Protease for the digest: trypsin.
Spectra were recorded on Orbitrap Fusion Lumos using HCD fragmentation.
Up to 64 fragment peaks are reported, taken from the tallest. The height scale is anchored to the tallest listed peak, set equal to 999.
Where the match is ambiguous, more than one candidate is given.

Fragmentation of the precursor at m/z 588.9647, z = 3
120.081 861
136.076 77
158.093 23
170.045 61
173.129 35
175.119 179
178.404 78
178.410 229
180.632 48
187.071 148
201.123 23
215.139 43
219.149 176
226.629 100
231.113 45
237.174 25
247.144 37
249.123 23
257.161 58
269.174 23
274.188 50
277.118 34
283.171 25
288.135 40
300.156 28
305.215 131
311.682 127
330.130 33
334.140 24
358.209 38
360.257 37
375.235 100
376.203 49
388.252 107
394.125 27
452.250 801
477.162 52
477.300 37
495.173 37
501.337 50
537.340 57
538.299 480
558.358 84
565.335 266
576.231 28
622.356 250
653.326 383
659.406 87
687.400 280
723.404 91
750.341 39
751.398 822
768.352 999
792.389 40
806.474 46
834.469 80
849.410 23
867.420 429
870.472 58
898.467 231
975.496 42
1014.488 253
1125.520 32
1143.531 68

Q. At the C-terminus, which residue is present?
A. R, arginine.

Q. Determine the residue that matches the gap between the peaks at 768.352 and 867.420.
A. The difference is 99.068, which corresponds to valine (V), residue mass 99.068.

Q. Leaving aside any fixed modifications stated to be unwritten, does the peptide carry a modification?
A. Yes; a TMTpro tag on the N-terminus and oxidation on M1.

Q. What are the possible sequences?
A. [TMTpro]-M[Oxidation]LGEFVDDYTVR
Confidence: 99%

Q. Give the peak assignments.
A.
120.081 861 immonium F
136.076 77 immonium Y
158.093 23 y1-NH3
170.045 61 ?
173.129 35 internal-TV-CO
175.119 179 y1
178.404 78 ?
178.410 229 ?
180.632 48 ?
187.071 148 internal-GE
201.123 23 internal-TV
215.139 43 ?
219.149 176 internal-FV-CO
226.629 100 ?
231.113 45 ?
237.174 25 ?
247.144 37 internal-FV
249.123 23 internal-EF-CO
257.161 58 y2-NH3
269.174 23 ?
274.188 50 y2
277.118 34 internal-EF
283.171 25 ?
288.135 40 ?
300.156 28 internal-LGE
305.215 131 cleaved tag
311.682 127 ?
330.130 33 internal-VDD
334.140 24 internal-GEF
358.209 38 y3-NH3
360.257 37 ?
375.235 100 y3
376.203 49 ?
388.252 107 ?
394.125 27 internal-DDY
452.250 801 b1
477.162 52 ?
477.300 37 ?
495.173 37 internal-DDYT
501.337 50 b2-CH4SO
537.340 57 a2
538.299 480 y4
558.358 84 b3-CH4SO
565.335 266 b2
576.231 28 ?
622.356 250 b3
653.326 383 y5
659.406 87 ?
687.400 280 b4-CH4SO
723.404 91 a4
750.341 39 y6-H2O
751.398 822 b4
768.352 999 y6
792.389 40 ?
806.474 46 ?
834.469 80 b5-CH4SO
849.410 23 y7-H2O
867.420 429 y7
870.472 58 a5
898.467 231 b5
975.496 42 ?
1014.488 253 y8
1125.520 32 y9-H2O
1143.531 68 y9